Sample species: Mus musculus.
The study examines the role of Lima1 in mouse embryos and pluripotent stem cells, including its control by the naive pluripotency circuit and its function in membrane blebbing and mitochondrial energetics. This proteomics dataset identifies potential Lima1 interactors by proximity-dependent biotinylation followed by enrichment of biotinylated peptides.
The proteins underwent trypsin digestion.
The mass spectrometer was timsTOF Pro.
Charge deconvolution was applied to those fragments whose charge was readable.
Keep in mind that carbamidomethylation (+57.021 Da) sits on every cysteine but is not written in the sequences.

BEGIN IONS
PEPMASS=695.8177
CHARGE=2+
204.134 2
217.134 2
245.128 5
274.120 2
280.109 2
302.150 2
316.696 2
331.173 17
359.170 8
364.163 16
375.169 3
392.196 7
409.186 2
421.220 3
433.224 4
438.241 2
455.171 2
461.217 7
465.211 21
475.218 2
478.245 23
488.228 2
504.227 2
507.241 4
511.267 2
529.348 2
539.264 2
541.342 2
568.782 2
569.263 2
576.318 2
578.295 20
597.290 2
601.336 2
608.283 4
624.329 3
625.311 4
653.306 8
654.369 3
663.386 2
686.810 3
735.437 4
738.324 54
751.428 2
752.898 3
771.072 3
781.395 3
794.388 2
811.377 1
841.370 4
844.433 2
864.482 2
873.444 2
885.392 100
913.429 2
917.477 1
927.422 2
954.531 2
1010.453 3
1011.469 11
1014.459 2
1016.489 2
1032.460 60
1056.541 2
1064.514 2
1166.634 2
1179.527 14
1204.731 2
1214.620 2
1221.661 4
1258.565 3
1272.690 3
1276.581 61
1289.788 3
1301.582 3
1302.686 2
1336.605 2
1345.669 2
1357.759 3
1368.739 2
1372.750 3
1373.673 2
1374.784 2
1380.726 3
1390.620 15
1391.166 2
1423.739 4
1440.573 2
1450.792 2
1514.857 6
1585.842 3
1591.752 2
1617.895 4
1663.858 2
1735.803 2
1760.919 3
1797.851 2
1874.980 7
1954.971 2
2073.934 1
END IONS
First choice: GGPFFFCLTCGK (0.99)
Modifications: only the fixed ones
Elemental formula: C64H91N15O16S2
Mass error: -0.1 ppm
Share of listed intensity explained: 66%
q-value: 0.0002
From protein: Zinc finger protein 57 (Zfp57, Q8C6P8)
Protein positions: 86-97
Organism: Mus musculus
Precursor neutral mass: 1389.621 Da
Stretches of unproven order: G11-K12
Assignments: 204.134 is y2, 364.163 is y3, 465.211 is y4, 578.295 is y5, 738.324 is y6, 885.392 is y7, 1032.460 is y8, 1179.527 is y9, 1276.581 is y10, 359.170 is b4, 653.306 is b6, 1014.459 is y8-H2O, 1258.565 is y10-H2O, 488.228 is b5-H2O, 331.173 is a4, 625.311 is a6, 686.810 is precursor-H2O 2+, 1390.620 is precursor, 217.134 is internal PF-CO, 245.128 is internal PF, 274.120 is internal CL, 302.150 is internal GPF, 375.169 is internal CLT, 392.196 is internal PFF, 455.171 is internal FFC, 539.264 is internal PFFF